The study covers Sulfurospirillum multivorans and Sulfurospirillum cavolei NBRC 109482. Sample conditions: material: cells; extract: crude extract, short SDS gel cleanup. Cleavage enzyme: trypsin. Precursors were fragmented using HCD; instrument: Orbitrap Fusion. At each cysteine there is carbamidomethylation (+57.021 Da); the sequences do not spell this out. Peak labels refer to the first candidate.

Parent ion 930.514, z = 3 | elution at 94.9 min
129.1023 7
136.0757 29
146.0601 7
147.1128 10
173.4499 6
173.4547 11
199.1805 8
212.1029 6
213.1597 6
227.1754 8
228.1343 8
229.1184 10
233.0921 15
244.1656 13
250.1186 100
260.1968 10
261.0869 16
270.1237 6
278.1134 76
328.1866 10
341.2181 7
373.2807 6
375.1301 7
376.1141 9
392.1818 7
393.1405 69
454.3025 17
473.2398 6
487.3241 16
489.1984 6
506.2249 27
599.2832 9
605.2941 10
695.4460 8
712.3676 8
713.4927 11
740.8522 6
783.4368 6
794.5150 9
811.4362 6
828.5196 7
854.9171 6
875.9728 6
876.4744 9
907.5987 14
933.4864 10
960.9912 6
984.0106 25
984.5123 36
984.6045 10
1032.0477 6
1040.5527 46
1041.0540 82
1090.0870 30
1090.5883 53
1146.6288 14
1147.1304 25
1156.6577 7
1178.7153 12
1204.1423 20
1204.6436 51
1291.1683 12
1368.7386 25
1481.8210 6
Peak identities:
mz,ion
147.1128,y1+
244.1656,y2+
454.3025,y4+
695.4460,y6+
794.5150,y7+
907.5987,y8+
1178.7153,y11+
227.1754,b2+
129.1023,y1-H2O+
199.1805,a2+
Call: ILETIMMINNNPNIDGVLVQLPLPK
Confidence: highly likely
Theoretical neutral mass: 2788.5231 Da
Matched intensity: 9%
Bond coverage: 8 of 24
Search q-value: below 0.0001
Observed mass: 2788.520 Da